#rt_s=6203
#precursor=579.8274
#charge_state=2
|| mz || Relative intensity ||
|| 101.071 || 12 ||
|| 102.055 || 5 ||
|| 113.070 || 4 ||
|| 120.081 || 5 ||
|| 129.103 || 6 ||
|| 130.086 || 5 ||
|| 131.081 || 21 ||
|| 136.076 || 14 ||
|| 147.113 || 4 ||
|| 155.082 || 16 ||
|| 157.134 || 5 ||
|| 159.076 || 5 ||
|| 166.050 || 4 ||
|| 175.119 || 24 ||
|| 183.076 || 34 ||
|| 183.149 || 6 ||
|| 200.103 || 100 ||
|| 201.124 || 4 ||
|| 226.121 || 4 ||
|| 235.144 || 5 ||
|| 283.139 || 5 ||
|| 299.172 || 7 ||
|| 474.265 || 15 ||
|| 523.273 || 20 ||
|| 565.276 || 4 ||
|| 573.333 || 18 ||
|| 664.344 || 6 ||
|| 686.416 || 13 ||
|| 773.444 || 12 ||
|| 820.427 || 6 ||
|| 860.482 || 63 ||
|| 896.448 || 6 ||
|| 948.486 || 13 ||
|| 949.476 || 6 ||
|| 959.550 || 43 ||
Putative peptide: AQVSSIVGLER
Probability correct: 99%
Molecular formula: C49H87N15O17; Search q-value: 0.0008; Measured neutral mass: 1157.640 Da
Peak labels: 200.10 [b2]; 860.48 [y8]; 959.55 [y9]; 183.08 [b2-NH3]; 175.12 [y1]; 573.33 [y5]; 474.27 [y4]; 686.42 [y6]; 773.44 [y7]; 101.07 [imm(Q)]; 299.17 [b3]; 102.06 [imm(E)]; 201.12 [internal-SI]

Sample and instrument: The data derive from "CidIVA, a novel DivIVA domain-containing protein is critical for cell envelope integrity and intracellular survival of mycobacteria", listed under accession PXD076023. FLAG immunoprecipitation from cell lysates; reduction with TCEP, alkylation with iodoacetamide, trypsin digestion 16 h at 37 °C, C18 cleanup; LC-MS/MS on Orbitrap, Proteome Discoverer results. Sample conditions: organism: Mycobacterium smegmatis; material: cell lysate immunoprecipitate; treatment: anti-FLAG pull-down; time: 12 h growth. Cleavage enzyme: trypsin. Instrument and fragmentation method: orbitrap, HCD.